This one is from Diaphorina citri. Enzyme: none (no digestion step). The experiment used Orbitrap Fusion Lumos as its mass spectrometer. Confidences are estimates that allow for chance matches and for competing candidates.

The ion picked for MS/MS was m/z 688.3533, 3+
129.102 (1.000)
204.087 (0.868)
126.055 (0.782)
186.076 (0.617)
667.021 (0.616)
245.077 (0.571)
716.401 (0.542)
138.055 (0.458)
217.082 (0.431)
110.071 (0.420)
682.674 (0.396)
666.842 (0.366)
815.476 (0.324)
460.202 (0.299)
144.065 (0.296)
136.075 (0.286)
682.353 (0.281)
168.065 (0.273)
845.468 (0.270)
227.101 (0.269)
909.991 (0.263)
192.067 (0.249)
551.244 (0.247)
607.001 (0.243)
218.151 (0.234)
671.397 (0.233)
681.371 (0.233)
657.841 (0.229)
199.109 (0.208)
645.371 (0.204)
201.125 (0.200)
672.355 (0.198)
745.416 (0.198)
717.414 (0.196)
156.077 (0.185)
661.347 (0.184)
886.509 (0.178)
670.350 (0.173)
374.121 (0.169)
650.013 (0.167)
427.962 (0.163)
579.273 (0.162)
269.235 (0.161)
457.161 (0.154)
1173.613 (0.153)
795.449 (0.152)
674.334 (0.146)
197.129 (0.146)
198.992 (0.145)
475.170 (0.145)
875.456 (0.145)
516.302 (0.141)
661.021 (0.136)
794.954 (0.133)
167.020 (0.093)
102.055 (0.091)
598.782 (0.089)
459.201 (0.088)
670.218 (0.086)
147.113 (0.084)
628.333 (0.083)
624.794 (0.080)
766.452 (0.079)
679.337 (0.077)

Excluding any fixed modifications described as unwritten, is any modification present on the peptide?
Yes, this peptide carries oxidation on M9.

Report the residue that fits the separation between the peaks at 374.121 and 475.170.
The step is 101.049; threonine (T) has residue mass 101.048 and matches it.

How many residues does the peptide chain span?
19 residues.

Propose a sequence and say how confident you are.
DEETVKKAM(+15.99)EAVANQGKAK
Est. probability: 99%
Alternative assignments: none in contention

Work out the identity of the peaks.
immonium E 102.06, y1-H2O 129.10, y1 147.11, y2-NH3 201.13, a2 217.08, y2 218.15, b2 245.08, b3 374.12, b4-H2O 457.16, b4 475.17, y17(3+) 607.00, b11(2+) 624.79, y6-NH3 628.33, y6 645.37, y18(3+) 650.01, p-CH4SO(3+) 667.02, y13-H2O(2+) 672.36, b12(2+) 674.33, y13(2+) 681.37, p-H2O(3+) 682.35, p-NH3(3+) 682.67, y7 716.40, y14(2+) 745.42, y15(2+) 794.95, y15(2+) isotope 795.45, y8 815.48, y16(2+) 845.47, y9 886.51, y17(2+) 909.99